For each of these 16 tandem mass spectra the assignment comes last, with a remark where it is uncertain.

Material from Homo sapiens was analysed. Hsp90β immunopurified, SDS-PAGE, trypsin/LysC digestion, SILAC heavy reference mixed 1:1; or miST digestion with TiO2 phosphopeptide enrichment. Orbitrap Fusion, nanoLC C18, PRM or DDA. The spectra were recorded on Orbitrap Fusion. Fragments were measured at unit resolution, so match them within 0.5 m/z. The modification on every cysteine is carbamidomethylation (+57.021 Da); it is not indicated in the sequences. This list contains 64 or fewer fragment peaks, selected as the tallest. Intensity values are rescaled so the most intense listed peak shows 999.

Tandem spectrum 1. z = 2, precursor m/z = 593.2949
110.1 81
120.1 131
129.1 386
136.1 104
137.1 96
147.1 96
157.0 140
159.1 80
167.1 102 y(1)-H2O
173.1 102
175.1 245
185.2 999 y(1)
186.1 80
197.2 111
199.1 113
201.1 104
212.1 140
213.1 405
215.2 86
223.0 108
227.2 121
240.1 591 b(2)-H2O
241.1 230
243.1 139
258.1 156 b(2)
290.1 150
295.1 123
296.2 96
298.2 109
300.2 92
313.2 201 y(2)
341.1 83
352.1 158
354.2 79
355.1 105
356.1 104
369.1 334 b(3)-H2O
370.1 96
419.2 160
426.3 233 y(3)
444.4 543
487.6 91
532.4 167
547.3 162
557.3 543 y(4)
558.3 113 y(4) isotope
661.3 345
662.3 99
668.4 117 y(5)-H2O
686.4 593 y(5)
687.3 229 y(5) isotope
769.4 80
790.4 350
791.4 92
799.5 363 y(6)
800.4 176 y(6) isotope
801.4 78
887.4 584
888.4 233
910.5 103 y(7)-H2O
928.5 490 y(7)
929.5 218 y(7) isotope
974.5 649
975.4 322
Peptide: EQELEMLQR[Label:13C(6)15N(4)] (confident)

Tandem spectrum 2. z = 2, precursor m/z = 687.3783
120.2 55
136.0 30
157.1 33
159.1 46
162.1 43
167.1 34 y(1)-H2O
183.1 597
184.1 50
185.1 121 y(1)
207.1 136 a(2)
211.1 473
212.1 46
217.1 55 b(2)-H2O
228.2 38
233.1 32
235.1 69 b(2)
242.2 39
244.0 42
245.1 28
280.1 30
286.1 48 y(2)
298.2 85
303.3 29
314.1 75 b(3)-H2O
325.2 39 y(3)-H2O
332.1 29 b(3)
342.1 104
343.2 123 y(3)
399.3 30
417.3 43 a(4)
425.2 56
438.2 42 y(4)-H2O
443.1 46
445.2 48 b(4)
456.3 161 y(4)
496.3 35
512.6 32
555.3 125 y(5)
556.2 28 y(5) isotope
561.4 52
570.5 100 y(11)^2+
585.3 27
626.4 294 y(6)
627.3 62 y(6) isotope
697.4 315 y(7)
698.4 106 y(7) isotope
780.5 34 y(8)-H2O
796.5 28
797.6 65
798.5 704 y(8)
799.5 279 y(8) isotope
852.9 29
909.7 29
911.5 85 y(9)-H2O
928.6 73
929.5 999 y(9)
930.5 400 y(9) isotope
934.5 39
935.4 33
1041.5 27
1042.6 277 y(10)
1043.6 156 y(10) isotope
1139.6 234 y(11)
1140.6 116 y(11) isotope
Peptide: FSPLMTAAVLGTR[Label:13C(6)15N(4)] (confident)

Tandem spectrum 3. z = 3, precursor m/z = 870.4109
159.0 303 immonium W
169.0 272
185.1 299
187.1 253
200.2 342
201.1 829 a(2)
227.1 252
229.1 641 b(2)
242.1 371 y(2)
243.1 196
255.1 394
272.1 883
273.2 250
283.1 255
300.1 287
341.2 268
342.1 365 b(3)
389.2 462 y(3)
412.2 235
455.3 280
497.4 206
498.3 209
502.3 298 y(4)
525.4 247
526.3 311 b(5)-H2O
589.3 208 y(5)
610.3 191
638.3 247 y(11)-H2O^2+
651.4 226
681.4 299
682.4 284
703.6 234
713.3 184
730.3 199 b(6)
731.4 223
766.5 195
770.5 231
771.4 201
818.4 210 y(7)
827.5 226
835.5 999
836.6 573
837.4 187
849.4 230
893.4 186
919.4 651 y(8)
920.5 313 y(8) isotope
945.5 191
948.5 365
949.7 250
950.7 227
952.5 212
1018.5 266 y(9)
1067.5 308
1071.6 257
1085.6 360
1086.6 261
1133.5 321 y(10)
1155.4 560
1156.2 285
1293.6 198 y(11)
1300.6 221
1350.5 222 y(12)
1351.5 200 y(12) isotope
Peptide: DLLSDWLDSTLGCDVTDNSIFSK[Label:13C(6)15N(2)] (confident)

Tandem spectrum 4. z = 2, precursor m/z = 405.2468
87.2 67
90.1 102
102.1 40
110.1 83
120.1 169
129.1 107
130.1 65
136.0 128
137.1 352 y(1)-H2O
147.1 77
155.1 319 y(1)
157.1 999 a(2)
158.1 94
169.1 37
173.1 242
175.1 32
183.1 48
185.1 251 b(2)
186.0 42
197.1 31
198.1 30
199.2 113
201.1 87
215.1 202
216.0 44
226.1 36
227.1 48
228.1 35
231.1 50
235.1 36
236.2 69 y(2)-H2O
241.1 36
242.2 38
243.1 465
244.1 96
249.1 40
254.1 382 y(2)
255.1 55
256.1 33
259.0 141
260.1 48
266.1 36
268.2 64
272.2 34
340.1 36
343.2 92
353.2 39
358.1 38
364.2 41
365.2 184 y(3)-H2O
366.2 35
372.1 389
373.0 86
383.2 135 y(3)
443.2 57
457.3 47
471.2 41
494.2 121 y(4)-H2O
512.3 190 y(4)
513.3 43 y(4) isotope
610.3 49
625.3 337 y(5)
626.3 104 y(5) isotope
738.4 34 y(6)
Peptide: ALLEEVK[Label:13C(6)15N(2)] (confident)

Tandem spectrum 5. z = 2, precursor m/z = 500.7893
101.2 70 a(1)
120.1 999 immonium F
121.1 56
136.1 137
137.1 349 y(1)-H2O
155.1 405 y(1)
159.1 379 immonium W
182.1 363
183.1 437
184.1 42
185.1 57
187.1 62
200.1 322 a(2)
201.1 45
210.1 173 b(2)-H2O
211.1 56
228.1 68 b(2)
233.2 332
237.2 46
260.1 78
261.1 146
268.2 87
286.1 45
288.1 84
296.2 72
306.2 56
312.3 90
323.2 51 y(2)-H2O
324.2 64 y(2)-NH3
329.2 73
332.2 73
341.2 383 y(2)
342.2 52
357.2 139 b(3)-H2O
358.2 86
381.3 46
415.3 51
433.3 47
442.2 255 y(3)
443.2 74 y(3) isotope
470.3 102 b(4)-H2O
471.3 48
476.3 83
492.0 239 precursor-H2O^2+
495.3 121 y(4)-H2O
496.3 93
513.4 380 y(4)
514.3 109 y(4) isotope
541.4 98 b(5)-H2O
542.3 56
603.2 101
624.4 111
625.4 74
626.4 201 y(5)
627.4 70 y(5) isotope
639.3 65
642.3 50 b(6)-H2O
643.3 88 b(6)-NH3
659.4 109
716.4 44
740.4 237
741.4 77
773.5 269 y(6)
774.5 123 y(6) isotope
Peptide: QVFLATWK[Label:13C(6)15N(2)] (confident)

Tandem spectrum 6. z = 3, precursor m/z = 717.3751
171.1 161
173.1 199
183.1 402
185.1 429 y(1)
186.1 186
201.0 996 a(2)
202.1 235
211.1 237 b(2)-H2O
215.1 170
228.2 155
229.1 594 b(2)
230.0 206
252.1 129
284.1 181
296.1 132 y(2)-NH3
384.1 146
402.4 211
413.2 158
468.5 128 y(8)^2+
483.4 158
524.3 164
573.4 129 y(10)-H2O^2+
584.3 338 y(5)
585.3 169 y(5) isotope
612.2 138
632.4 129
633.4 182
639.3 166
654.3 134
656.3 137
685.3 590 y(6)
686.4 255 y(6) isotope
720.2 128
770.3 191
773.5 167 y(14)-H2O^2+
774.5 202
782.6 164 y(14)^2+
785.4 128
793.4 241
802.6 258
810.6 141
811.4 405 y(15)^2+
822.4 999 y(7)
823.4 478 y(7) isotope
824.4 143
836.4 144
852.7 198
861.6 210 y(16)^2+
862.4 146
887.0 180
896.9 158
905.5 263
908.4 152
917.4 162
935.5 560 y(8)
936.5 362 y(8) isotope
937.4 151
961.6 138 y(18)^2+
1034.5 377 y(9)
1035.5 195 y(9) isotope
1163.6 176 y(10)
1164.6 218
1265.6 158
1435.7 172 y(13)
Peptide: EVLSTGQGNTEVIHTGTLQR[Label:13C(6)15N(4)] (confident)

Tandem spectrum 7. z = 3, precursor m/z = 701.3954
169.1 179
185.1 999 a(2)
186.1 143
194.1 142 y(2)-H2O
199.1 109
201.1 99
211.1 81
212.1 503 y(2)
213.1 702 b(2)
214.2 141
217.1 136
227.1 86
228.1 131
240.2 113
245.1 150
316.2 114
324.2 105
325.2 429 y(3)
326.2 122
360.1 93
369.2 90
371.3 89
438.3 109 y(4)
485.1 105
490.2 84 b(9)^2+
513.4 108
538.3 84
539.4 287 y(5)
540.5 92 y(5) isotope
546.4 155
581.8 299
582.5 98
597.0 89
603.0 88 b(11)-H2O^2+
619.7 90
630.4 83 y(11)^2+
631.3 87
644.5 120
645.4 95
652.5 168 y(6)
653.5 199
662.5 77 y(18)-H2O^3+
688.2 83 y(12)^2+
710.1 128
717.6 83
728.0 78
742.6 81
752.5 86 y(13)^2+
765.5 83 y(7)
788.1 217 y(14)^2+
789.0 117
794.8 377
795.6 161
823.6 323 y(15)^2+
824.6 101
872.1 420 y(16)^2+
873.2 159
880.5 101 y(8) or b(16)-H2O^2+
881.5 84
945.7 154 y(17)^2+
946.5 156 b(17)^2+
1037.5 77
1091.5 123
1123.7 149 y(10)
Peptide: VIFPAAEDK[Label:13C(6)15N(2)]DQDLITIIGK[Label:13C(6)15N(2)] (confident)

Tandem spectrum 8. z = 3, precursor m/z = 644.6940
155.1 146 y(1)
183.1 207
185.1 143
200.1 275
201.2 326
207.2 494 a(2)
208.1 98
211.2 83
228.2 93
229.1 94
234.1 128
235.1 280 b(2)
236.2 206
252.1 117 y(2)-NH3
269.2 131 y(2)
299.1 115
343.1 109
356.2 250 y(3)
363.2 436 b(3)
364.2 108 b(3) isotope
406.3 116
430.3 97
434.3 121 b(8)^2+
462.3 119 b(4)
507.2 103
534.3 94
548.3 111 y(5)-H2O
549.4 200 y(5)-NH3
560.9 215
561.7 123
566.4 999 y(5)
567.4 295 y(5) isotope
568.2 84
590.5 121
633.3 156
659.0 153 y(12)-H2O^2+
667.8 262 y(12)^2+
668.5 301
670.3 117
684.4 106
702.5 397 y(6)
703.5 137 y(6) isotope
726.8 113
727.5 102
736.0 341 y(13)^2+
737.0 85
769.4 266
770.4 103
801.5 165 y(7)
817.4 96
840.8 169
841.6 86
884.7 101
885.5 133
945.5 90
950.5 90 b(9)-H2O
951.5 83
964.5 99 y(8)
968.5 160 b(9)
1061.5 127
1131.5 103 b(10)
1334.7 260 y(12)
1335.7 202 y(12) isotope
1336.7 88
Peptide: YAQVK[Label:13C(6)15N(2)]PDGTYVK[Label:13C(6)15N(2)]PLSNK[Label:13C(6)15N(2)] (confident)

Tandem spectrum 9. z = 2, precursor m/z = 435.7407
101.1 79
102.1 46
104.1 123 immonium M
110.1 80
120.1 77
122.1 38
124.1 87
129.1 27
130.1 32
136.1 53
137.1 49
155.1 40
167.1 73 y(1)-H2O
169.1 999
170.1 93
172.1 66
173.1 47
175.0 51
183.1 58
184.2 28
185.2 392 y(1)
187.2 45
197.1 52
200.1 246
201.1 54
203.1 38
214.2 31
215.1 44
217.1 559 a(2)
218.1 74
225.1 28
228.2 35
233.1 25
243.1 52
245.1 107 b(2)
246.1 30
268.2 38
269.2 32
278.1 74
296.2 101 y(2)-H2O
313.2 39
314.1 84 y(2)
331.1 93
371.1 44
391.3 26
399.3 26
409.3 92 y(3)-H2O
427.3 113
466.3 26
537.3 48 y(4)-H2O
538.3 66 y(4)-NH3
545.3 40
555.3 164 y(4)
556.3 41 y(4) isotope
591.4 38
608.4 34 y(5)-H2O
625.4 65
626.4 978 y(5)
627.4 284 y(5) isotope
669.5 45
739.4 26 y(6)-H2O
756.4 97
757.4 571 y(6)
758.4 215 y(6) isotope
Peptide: IMAQIER[Label:13C(6)15N(4)] (confident)

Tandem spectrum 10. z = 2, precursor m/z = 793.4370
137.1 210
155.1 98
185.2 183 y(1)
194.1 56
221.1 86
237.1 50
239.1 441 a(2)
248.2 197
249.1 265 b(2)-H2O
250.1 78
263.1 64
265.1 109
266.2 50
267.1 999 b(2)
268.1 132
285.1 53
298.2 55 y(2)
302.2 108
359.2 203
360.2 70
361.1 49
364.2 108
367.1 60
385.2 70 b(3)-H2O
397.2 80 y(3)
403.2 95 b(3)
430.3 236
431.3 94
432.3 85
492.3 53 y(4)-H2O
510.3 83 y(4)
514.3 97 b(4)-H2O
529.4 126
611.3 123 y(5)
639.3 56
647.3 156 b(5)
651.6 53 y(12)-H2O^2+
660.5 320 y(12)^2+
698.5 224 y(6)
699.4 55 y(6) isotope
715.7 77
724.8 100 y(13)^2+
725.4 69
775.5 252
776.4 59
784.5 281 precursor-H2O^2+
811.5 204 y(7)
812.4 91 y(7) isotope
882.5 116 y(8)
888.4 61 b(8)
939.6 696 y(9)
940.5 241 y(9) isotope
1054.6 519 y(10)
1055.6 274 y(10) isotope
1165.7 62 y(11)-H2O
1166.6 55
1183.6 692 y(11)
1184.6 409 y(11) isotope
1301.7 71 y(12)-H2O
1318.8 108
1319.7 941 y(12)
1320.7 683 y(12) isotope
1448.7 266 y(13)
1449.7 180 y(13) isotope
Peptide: HEK[Label:13C(6)15N(2)]EDGAISTIVLR[Label:13C(6)15N(4)] (confident)

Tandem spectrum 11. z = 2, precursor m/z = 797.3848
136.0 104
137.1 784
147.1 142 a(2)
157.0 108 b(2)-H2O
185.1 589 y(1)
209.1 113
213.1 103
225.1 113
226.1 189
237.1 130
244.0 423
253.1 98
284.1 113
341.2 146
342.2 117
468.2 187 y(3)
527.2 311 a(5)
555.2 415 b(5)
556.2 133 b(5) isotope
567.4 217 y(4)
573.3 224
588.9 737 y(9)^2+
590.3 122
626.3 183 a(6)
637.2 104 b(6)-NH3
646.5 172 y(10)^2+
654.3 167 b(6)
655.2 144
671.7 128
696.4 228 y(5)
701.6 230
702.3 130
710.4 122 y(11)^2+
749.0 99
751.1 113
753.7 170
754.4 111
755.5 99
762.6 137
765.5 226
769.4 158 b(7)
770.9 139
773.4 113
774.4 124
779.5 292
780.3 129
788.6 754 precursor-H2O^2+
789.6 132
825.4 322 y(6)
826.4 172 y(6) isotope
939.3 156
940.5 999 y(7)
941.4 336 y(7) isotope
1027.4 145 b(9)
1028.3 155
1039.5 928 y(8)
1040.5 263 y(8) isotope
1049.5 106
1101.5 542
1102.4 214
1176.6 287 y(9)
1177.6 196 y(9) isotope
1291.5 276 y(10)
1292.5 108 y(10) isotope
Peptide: SSQDHVDEEVFK[Label:13C(6)15N(2)]R[Label:13C(6)15N(4)] (confident)

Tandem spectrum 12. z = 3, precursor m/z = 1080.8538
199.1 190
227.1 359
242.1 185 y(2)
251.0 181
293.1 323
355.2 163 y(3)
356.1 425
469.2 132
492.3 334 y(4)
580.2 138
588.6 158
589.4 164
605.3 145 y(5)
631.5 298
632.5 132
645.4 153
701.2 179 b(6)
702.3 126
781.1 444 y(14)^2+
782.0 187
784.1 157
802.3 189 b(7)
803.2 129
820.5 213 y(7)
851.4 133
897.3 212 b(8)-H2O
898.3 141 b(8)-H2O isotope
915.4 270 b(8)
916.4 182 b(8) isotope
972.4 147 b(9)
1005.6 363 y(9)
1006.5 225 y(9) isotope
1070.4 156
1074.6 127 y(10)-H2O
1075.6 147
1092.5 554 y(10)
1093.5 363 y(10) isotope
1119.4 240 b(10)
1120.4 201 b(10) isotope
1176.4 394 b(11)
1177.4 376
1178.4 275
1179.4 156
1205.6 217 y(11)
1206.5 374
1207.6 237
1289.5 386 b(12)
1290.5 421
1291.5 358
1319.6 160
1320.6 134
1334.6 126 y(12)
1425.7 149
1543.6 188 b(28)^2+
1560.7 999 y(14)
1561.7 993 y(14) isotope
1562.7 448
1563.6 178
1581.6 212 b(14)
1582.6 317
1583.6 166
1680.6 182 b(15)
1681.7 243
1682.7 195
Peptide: MGEDMHTIGFGIYEVPEELSGQTNIHLSK[Label:13C(6)15N(2)] (confident)

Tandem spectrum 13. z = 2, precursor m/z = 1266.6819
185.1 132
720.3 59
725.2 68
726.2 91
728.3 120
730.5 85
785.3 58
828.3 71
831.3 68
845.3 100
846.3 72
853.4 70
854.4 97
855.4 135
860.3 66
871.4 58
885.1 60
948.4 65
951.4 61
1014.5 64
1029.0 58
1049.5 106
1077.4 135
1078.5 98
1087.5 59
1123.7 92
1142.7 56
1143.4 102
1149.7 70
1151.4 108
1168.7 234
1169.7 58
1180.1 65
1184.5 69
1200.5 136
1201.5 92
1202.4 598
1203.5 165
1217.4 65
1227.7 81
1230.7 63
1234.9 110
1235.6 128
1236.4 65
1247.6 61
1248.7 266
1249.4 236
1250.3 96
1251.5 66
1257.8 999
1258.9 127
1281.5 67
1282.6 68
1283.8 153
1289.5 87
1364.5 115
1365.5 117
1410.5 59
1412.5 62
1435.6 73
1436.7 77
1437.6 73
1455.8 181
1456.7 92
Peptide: no confident match

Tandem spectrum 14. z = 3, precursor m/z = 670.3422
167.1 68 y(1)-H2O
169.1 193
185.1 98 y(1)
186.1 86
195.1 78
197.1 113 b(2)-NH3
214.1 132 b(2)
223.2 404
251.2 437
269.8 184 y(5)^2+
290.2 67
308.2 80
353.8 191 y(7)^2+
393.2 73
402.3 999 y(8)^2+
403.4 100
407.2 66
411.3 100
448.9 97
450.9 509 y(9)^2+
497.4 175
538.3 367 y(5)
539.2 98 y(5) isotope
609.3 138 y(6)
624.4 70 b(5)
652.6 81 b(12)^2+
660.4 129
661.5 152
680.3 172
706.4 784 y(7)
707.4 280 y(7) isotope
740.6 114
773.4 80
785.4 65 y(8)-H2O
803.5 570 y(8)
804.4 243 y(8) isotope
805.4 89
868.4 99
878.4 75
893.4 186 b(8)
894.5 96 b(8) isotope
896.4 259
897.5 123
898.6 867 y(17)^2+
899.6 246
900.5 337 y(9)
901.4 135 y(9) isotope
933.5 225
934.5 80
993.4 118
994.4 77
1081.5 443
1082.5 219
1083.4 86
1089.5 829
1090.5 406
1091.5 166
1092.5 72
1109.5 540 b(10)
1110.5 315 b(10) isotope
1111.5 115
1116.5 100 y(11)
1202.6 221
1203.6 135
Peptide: VNPFR[Label:13C(6)15N(4)]PGDSEPPPAPGAQR[Label:13C(6)15N(4)] (confident)

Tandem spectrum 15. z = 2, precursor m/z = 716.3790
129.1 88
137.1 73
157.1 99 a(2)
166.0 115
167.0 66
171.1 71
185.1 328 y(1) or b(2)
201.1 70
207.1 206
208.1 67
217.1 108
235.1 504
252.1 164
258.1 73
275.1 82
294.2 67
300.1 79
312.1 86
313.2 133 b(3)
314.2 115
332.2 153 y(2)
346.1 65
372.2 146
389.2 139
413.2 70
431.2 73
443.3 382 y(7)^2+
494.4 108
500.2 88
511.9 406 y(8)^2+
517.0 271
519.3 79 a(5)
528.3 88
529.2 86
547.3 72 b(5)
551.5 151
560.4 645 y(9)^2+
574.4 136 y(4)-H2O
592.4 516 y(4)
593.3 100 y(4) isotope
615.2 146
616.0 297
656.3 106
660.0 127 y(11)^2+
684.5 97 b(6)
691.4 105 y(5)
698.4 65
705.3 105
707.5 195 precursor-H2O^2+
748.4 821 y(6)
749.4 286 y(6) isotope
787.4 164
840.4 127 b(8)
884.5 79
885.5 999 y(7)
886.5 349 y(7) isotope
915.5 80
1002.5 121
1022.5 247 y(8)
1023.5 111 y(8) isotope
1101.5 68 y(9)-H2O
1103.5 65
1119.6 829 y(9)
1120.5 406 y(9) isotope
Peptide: IAQPHHGVPYFR[Label:13C(6)15N(4)] (confident)

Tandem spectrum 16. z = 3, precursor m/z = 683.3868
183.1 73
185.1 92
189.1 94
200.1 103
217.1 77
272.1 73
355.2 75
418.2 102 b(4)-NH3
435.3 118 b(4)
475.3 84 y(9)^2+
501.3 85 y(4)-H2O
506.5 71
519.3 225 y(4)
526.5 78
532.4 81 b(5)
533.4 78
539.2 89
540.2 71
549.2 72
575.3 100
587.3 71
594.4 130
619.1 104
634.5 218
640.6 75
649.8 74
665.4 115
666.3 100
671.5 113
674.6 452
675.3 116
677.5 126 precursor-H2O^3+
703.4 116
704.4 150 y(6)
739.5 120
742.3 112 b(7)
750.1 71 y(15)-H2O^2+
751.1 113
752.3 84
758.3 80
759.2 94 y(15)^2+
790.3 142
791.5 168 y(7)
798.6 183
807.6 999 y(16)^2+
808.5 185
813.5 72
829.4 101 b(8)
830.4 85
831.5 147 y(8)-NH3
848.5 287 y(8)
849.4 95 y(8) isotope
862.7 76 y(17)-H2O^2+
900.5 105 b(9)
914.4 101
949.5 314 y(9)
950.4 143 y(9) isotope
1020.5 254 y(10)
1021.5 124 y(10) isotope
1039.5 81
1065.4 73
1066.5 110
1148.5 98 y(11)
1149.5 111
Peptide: K[Label:13C(6)15N(2)]VAQPPLSAQATGSGQPTR[Label:13C(6)15N(4)]K[Label:13C(6)15N(2)] (confident)